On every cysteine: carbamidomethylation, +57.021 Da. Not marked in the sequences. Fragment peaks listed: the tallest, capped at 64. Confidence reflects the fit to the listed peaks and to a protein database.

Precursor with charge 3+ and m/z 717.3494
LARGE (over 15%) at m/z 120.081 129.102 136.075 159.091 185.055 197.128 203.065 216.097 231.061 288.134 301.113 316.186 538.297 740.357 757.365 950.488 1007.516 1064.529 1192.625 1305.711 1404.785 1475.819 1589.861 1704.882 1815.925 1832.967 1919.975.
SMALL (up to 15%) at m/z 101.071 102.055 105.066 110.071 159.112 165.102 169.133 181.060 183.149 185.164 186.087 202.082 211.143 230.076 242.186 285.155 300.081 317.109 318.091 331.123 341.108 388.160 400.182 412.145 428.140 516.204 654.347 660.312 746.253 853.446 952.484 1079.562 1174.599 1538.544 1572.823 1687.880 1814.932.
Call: DDSQDNAVLKGGPLSDSYRL
How sure: very strong
Next best: -
Modified residues: none | Intensity explained: 72% | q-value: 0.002 | Neutral mass: 2149.026 Da | Order taken from the database: S15-D16, S17-L20
Marked peaks: imm. Q (101.071), imm. Y (136.075), int(PL-CO) (183.149), int(NA) (186.087), int(DN-CO) (202.082), a2 (203.065), int(PL) (211.143), int(SQ) (216.097), int(DN) (230.076), b2 (231.061), int(LK) (242.186), int(NAV) (285.155), b3-H2O (300.081), int(DNA) (301.113), b3 (318.091), int(DSQ) (331.123), int(DNAV) (400.182), b4-H2O (428.140), y4 (538.297), y6 (740.357), b7 (746.253), y7 (853.446), y8 (950.488), y9 (1007.516), y10 (1064.529), y11-H2O (1174.599), y11 (1192.625), y12 (1305.711), y13 (1404.785), y14 (1475.819), y15-NH3 (1572.823), y15 (1589.861), y16-NH3 (1687.880), y16 (1704.882), y17-H2O (1814.932), y17-NH3 (1815.925), y17 (1832.967), y18 (1919.975)

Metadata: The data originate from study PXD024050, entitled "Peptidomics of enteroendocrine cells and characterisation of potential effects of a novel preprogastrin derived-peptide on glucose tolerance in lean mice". The sample was prepared from Mus musculus. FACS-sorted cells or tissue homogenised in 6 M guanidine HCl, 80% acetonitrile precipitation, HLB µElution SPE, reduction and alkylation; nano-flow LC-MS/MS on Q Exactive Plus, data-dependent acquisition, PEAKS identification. The experiment did not involve protease digestion of the sample.